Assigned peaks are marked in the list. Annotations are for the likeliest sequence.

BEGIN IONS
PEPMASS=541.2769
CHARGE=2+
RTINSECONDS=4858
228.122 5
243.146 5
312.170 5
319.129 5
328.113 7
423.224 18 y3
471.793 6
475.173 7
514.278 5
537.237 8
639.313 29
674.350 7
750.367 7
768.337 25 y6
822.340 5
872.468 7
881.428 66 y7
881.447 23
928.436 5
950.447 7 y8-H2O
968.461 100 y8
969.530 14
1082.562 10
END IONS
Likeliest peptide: ISLESEFEK
Reliability: high
Modified residues: none
Elemental formula: C48H76N10O18
Explained intensity: 57%
Backbone bonds with an ion: 4 of 8
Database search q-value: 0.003
Observed mass: 1080.539 Da
Stretches of unproven order: E4-E6, F7-K9

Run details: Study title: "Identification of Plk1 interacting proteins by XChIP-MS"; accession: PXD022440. Organism: Xenopus laevis. The study asks which chromatin-bound and nuclear proteins interact with Polo-like kinase 1 during unperturbed DNA replication in Xenopus egg extracts. Sperm nuclei replicated in extract for 15 or 60 minutes were cross-linked, their chromatin was sheared, and it was immunoprecipitated with anti-Plk1 or pre-immune control serum before shotgun proteomics. Conditions of this sample: material: chromatin immunoprecipitate from sperm nuclei replicated in egg extract; extract: formaldehyde cross-linked chromatin immunoprecipitation, in-gel tryptic digest. The proteins underwent trypsin digestion. Acquisition was done on TripleTOF 4600.